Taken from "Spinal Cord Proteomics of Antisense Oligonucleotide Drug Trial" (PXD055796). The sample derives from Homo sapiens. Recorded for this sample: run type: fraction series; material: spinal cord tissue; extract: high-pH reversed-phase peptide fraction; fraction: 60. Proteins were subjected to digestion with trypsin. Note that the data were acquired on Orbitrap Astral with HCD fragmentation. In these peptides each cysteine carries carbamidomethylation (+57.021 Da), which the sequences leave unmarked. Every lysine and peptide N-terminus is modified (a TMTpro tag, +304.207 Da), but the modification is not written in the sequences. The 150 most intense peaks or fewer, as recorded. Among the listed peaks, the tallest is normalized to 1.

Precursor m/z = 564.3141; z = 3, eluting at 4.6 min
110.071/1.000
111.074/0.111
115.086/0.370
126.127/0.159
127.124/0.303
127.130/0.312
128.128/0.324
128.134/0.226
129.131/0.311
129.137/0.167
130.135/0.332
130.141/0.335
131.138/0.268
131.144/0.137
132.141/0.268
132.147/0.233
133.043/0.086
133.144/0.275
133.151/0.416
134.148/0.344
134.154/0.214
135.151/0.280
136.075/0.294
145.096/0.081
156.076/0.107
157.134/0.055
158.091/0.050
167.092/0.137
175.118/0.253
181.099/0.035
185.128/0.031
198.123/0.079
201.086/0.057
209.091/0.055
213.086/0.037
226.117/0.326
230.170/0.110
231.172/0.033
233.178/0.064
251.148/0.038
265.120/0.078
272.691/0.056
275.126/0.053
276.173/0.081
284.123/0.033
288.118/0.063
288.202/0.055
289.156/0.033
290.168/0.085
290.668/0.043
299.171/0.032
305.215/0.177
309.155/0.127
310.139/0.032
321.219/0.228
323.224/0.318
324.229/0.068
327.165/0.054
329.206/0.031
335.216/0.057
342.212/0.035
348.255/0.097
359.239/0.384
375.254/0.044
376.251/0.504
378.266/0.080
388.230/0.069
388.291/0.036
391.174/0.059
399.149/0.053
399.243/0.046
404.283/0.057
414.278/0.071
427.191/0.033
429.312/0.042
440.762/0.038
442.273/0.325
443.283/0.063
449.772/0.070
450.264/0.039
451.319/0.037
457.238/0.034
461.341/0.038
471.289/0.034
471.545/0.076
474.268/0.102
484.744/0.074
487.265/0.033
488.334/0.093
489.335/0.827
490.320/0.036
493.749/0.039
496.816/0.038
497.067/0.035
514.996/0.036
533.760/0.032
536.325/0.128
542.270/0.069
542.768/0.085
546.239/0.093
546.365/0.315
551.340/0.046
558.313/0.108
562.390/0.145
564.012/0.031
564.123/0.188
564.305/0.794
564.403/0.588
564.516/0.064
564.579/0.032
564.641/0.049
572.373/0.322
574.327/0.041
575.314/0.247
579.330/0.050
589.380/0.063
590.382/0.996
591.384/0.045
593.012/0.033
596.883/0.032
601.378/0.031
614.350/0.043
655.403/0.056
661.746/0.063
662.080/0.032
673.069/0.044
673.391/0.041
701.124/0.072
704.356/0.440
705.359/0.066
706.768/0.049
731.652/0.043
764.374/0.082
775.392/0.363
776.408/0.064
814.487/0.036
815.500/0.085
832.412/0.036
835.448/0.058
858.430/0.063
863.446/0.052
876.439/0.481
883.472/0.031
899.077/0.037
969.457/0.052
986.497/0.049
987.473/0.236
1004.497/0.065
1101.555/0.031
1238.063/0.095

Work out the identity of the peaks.
126.127 [tag reporter], 127.124 [tag reporter], 127.130 [tag reporter], 128.128 [tag reporter], 128.134 [tag reporter], 129.131 [tag reporter], 129.137 [tag reporter], 130.135 [tag reporter], 130.141 [tag reporter], 131.138 [tag reporter], 131.144 [tag reporter], 132.141 [tag reporter], 132.147 [tag reporter], 133.144 [tag reporter], 133.151 [tag reporter], 134.148 [tag reporter], 134.154 [tag reporter], 135.151 [tag reporter], 157.134 [int(AI-CO)], 158.091 [y1-NH3], 175.118 [y1], 185.128 [int(AI)], 198.123 [int(PQ-CO)], 201.086 [int(AE)], 226.117 [int(PQ)], 288.118 [int(TDA)], 288.202 [y2], 305.215 [cleaved tag], 309.155 [int(TPQ-H2O)], 327.165 [int(TPQ)], 342.212 [y3-NH3], 348.255 [a1], 359.239 [y3], 376.251 [b1], 457.238 [y4-NH3], 461.341 [a2], 474.268 [y4], 489.335 [b2], 493.749 [y9-H2O++], 542.270 [y10-H2O++], 542.768 [y10-NH3++], 558.313 [p-H2O+++], 562.390 [a3], 572.373 [b3-H2O], 575.314 [y5], 590.382 [b3], 591.384 [b3 isotope], 704.356 [y6], 705.359 [y6 isotope], 775.392 [y7], 815.500 [b5], 858.430 [y8-H2O], 876.439 [y8], 986.497 [y9-H2O], 987.473 [y9-NH3], 1004.497 [y9], 1101.555 [y10]

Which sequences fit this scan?
ALTPQTAETDAIR
Est. probability: 99%

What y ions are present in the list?
y1, y2, y3, y4, y5, y6, y7, y8, y9 and y10.